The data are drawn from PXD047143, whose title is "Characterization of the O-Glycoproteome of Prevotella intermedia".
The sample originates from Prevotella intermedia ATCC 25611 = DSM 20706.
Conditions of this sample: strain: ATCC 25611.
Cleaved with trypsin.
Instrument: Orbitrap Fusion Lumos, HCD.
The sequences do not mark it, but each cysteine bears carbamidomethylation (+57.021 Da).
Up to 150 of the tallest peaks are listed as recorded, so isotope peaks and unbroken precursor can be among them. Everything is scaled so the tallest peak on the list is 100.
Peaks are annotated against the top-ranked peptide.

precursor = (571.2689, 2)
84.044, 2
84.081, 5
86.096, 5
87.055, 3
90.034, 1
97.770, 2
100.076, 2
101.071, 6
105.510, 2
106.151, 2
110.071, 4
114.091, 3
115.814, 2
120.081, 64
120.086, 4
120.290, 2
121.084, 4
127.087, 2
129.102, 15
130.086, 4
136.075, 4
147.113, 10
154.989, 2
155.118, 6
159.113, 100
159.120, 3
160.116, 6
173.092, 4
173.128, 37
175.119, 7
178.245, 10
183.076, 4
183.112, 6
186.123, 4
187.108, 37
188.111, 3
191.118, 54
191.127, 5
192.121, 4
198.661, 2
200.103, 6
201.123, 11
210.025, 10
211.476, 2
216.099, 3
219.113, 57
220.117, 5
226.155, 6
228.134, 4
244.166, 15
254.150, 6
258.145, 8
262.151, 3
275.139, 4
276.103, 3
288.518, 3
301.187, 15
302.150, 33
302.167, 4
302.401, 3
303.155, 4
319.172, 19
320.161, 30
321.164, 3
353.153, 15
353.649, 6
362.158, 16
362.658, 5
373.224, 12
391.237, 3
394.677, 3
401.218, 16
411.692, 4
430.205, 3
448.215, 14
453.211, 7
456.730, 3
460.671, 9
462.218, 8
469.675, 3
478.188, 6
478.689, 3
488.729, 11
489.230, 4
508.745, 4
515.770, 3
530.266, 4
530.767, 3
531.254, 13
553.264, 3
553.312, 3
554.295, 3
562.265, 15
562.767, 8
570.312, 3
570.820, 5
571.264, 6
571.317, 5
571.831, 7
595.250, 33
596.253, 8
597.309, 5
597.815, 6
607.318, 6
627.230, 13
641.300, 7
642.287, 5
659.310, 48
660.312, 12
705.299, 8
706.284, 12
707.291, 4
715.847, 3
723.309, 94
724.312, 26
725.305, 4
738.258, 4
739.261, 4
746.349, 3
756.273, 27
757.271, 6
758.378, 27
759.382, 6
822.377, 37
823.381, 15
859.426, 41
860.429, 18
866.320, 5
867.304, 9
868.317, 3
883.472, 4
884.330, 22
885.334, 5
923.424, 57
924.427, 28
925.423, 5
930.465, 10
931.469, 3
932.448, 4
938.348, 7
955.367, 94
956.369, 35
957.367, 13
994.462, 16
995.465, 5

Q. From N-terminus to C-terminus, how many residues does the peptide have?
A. The peptide has 10 residues.

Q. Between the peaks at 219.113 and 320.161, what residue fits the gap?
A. Spacing 101.048 -> threonine (T), residue mass 101.048.

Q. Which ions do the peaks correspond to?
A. 175.119 = y1, 262.151 = y2, 319.172 = y3, 448.215 = y4, 595.250 = y5, 723.309 = y6, 362.158 = y6++, 822.377 = y7, 411.692 = y7++, 923.424 = y8, 462.218 = y8++, 994.462 = y9, 219.113 = b2, 320.161 = b3, 430.205 = y4-H2O, 531.254 = y5-CH4SO, 659.310 = y6-CH4SO, 705.299 = y6-H2O, 706.284 = y6-NH3, 353.153 = y6-H2O++, 353.649 = y6-NH3++, 758.378 = y7-CH4SO, 859.426 = y8-CH4SO, 453.211 = y8-H2O++, 930.465 = y9-CH4SO, 488.729 = y9-H2O++, 302.150 = b3-H2O, 401.218 = b4-H2O, 530.266 = b5-NH3, 191.118 = a2, 562.265 = parent-H2O++, 173.092 = internal-AT, 173.128 = internal-TV-CO, 183.112 = internal-TV-H2O, 201.123 = internal-TV, 228.134 = internal-VQ, 276.103 = internal-QM[Oxidation], 84.044 = immonium E-H2O, 101.071 = immonium Q, 120.081 = immonium F, 121.084 = immonium F 13C, 192.121 = a2 13C, 220.117 = b2 13C, 303.155 = b3-H2O 13C, 321.164 = b3 13C, 362.658 = y6++ 13C, 489.230 = y9-H2O++ 13C, 562.767 = parent-H2O++ 13C, 596.253 = y5 13C, 660.312 = y6-CH4SO 13C, 707.291 = y6-NH3 13C, 724.312 = y6 13C, 759.382 = y7-CH4SO 13C, 823.381 = y7 13C, 860.429 = y8-CH4SO 13C, 924.427 = y8 13C, 925.423 = y8 13C2, 931.469 = y9-CH4SO 13C, 995.465 = y9 13C

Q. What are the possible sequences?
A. {"FATVQM[Oxidation]EGSR": "99%"}

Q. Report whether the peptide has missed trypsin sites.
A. No site was missed.

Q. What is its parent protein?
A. Cell filamentation protein Fic (CTM50_02520, A0A2D3N9C6), residues 70 to 79 (shared; other genes: 3).

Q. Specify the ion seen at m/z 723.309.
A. The signal at m/z 723.309 is annotated y6: the last 6 residues (QMEGSR), charge 1+.

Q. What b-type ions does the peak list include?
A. b2 and b3.